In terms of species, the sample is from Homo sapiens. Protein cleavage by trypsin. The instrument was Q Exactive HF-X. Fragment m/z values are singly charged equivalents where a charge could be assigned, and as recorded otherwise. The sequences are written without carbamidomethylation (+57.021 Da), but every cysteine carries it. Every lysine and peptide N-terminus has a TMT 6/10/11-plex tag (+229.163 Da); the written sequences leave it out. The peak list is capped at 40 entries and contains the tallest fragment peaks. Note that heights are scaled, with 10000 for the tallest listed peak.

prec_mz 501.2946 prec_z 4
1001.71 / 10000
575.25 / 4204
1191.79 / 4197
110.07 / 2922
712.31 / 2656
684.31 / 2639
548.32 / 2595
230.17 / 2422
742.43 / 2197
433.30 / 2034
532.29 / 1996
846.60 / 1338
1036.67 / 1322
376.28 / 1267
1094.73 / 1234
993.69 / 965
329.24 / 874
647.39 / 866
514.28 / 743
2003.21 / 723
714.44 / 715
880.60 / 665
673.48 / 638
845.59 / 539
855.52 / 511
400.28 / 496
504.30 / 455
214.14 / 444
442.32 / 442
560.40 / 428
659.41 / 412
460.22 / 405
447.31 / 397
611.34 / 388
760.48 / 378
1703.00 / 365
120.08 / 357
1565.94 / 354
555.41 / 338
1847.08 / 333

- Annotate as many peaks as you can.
  110.07 is Imm-H; 120.08 is Imm-F; 230.17 is intact tag; 376.28 is y1; 460.22 is b2; 575.25 is b3; 684.31 is a4; 712.31 is b4; 880.60 is y3; 993.69 is y4; 1094.73 is y5; 1191.79 is y6

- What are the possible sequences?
  DDDHVPTLFKK
Posterior probability: 0.99